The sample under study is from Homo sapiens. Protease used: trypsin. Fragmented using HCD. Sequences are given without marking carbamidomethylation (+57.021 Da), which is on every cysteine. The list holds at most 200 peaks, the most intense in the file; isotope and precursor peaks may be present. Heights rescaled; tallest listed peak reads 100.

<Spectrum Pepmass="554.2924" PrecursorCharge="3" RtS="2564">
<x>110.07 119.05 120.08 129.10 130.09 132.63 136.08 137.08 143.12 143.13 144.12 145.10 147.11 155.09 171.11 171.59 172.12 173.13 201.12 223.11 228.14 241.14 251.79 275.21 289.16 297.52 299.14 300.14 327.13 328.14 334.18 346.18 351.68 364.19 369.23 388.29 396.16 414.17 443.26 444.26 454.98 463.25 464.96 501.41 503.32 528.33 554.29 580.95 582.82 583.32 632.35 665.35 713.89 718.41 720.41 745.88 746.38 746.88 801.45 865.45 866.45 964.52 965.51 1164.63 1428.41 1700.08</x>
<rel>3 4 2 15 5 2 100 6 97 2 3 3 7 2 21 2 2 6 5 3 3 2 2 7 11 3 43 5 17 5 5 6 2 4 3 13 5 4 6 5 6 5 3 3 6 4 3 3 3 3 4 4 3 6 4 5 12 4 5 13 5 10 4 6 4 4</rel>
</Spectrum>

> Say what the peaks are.
m/z 147.11: y(1)
m/z 275.21: y(2)
m/z 388.29: y(3)
m/z 503.32: y(4)
m/z 718.41: y(6)
m/z 865.45: y(7)
m/z 964.52: y(8)
m/z 1164.63: y(10)
m/z 582.82: y(10)++
m/z 745.88: y(12)++
m/z 171.11: b(2)
m/z 334.18: b(3)
m/z 129.10: y(1)-H2O
m/z 130.09: y(1)-NH3
m/z 801.45: y(7)-CH4SO
m/z 143.12: a(2)
m/z 173.13: int(SL-CO)
m/z 201.12: int(SL)
m/z 299.14: int(YY-CO)
m/z 327.13: int(YY)
m/z 346.18: int(YSL-H2O)
m/z 364.19: int(YSL)
m/z 396.16: int(YYS-H2O)
m/z 414.17: int(YYS)
m/z 463.25: int(YSLV)
m/z 136.08: Imm-Y
m/z 137.08: Imm-Y M+1
m/z 144.12: a(2) M+1
m/z 172.12: b(2) M+1
m/z 300.14: int(YY-CO) M+1
m/z 328.14: int(YY) M+1
m/z 583.32: y(10)++ M+1
m/z 866.45: y(7) M+1

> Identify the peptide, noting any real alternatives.
  GLYYSLVM(+15.99)SQDIKK, probability 0.99

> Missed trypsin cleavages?
1 in total, after K13.

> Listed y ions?
y1, y2, y3, y4, y6, y7, y8, y10 and y12.

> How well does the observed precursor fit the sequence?
That is an error of +0.7 ppm, since the calculated m/z is 554.2920.

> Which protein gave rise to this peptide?
ATP-binding cassette sub-family B member 5 (ABCB5, Q2M3G0), residues 614 to 627.